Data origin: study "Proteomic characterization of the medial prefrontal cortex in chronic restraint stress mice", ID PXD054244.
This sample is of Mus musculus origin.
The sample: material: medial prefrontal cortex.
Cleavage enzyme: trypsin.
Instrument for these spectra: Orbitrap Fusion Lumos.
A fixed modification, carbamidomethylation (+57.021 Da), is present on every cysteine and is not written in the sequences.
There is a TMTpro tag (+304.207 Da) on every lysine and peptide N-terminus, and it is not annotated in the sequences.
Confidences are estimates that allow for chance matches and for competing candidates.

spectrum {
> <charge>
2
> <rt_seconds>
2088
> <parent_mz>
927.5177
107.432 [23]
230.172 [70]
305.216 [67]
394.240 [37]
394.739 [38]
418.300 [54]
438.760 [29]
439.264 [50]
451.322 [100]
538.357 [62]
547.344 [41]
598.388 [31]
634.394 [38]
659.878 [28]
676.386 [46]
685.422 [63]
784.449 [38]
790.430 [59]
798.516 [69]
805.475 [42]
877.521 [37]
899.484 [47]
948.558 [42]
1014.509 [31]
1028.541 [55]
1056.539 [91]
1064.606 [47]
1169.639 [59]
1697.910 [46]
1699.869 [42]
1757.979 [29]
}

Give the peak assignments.
305.216 → intact tag
418.300 → b1
451.322 → y1
538.357 → y2
547.344 → b2
676.386 → b3
685.422 → y3
790.430 → b4
798.516 → y4
1028.541 → a6
1056.539 → b6
1064.606 → y6

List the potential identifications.
LEENHELFSK - 99%